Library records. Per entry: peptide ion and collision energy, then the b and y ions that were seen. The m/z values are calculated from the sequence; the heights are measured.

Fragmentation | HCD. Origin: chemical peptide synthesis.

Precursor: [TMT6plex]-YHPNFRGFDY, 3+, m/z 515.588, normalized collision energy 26
182.081(11) y1
265.650(9) b2^2+
297.108(5) y2
371.198(5) b4^2+
393.234(19) b1
508.235(100) y8^2+
522.782(2) b6^2+
530.292(93) b2
624.827(4) b8^2+
657.299(3) y5
682.341(31) b9^2+
804.367(15) y6
918.410(22) y7
1015.463(16) y8

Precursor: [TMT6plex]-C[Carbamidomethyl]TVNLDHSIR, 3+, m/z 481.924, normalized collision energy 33
175.119(46) y1
256.651(48) y4^2+
288.203(11) y2
314.164(20) y5^2+
370.706(15) y6^2+
375.235(52) y3
390.201(18) b1
427.728(10) y7^2+
491.249(82) b2
512.294(100) y4
535.269(7) b7^2+
578.785(5) b8^2+
590.317(59) b3
627.321(61) y5
704.360(77) b4
740.405(23) y6
854.448(23) y7
932.471(27) b6

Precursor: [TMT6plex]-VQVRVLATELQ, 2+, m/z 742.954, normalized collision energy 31
147.076(6) y1
260.160(6) y2
329.239(13) b1
406.271(1) b5^2+
457.297(5) b2
462.813(6) b6^2+
498.332(7) b7^2+
548.856(8) b8^2+
556.366(2) b3
613.377(100) b9^2+
669.919(93) b10^2+
811.535(1) b5
924.619(4) b6
995.656(4) b7
1028.610(3) y9
1096.704(3) b8
1156.668(10) y10
1225.747(10) b9
1338.831(3) b10

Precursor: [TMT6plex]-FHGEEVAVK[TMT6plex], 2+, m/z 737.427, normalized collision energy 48
350.684(5) b4^2+
376.276(78) y1
377.239(100) b1
415.206(10) b5^2+
475.344(34) y2
514.298(35) b2
546.381(33) y3
571.319(19) b3
645.450(11) y4
700.362(34) b4
774.492(4) y5
829.404(41) b5
903.535(2) y6
928.473(13) b6
960.556(7) y7
999.510(7) b7
1097.615(2) y8
1098.578(1) b8

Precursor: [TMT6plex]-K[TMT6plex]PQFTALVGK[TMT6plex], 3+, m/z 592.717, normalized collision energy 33
294.218(27) b1^2+
376.276(18) y1
406.773(18) b3^2+
433.297(82) y2
480.308(27) b4^2+
530.831(55) b5^2+
532.366(64) y3
566.350(82) b6^2+
587.428(27) b1
595.361(9) y9^2+
622.892(100) b7^2+
645.450(36) y4
672.426(36) b8^2+
716.487(18) y5
817.534(18) y6
1189.714(9) y9

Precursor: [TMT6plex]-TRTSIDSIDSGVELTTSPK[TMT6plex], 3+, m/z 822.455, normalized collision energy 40
237.168(4) y2^2+
331.218(8) b1
338.203(2) b4^2+
376.276(64) y1
394.745(3) b5^2+
452.258(49) b6^2+
473.328(100) y2
487.319(3) b2
495.775(14) b7^2+
552.317(6) b8^2+
560.361(23) y3
609.830(54) b9^2+
653.346(13) b10^2+
661.408(19) y4
675.399(3) b4
681.857(33) b11^2+
731.391(11) b12^2+
762.456(20) y5
781.927(4) y13^2+
795.912(12) b13^2+
875.540(7) y6
903.510(29) b6
990.542(8) b7
1004.583(5) y7
1103.626(3) b8
1218.653(19) b9
1362.731(14) y11
1562.848(4) y13
1590.817(4) b13

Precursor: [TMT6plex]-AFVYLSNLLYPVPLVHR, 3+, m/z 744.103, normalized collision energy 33
175.119(4) y1
311.195(10) y5^2+
312.178(2) y2
409.256(5) y7^2+
411.246(2) y3
448.276(2) b2
490.787(7) y8^2+
547.344(11) b3
621.383(29) y5
710.407(33) b4
720.452(4) y6
817.504(100) y7
823.492(17) b5
910.524(10) b6
980.568(42) y8
1024.567(36) b7
1093.652(17) y9
1137.651(17) b8
1206.736(2) y10
1250.735(10) b9
1413.798(2) b10

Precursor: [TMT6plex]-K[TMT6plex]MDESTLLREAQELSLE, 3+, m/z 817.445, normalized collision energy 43
148.060(57) y1
261.145(33) y2
294.218(15) b1^2+
348.177(2) y3
359.738(6) b2^2+
417.251(100) b3^2+
481.773(23) b4^2+
525.289(17) b5^2+
575.813(47) b6^2+
587.428(20) b1
632.355(65) b7^2+
688.897(24) b8^2+
701.383(3) y12^2+
718.469(3) b2
766.947(6) b9^2+
831.468(10) b10^2+
833.496(27) b3
866.987(9) b11^2+
931.016(18) b12^2+
962.538(6) b4
995.538(31) b13^2+
1049.570(3) b5
1052.080(5) b14^2+
1074.543(4) y9
1150.618(5) b6
1263.702(5) b7
1488.790(5) y13

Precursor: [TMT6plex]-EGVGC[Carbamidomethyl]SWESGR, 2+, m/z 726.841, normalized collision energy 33
175.119(36) y1
232.140(9) y2
319.172(97) y3
359.213(69) b1
416.234(37) b2
448.215(12) y4
515.303(44) b3
572.324(23) b4
634.294(18) y5
721.326(15) y6
732.355(41) b5
819.387(72) b6
881.357(12) y7
938.378(63) y8
1005.466(46) b7
1037.447(17) y9
1094.468(100) y10
1134.509(77) b8
1221.541(17) b9
1278.562(24) b10

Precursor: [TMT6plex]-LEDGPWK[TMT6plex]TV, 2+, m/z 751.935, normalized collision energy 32
343.254(20) b1
472.297(17) b2
576.392(10) y3
587.324(100) b3
642.871(32) b7^2+
644.345(8) b4
693.395(19) b8^2+
741.398(1) b5
859.524(8) y5
916.545(66) y6
927.477(5) b6
1031.572(9) y7
1160.615(10) y8

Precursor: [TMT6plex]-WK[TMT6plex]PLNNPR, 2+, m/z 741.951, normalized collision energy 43
175.119(62) y1
272.172(100) y2
386.215(23) y3
416.250(100) b1
492.326(18) b4^2+
500.258(19) y4
534.330(8) y7^2+
549.347(42) b5^2+
606.369(33) b6^2+
613.342(7) y5
710.394(98) y6
773.507(57) b2
870.560(7) b3
1067.652(19) y7
1097.687(15) b5
1211.730(9) b6

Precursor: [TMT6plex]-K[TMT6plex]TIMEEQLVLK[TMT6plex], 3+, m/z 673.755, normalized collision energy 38
294.218(4) b1^2+
344.742(13) b2^2+
376.276(58) y1
401.284(24) b3^2+
466.804(20) b4^2+
489.360(67) y2
531.325(35) b5^2+
587.428(6) b1
588.428(49) y3
595.846(48) b6^2+
659.876(100) b7^2+
688.476(3) b2
701.512(21) y4
716.418(34) b8^2+
716.918(20) y10^2+
765.952(10) b9^2+
801.560(5) b3
822.494(4) b10^2+
829.571(10) y5
932.600(43) b4
958.613(6) y6
1061.643(4) b5
1087.656(2) y7
1190.686(8) b6
1218.697(3) y8
1318.744(4) b7
1431.828(2) b8
1432.828(2) y10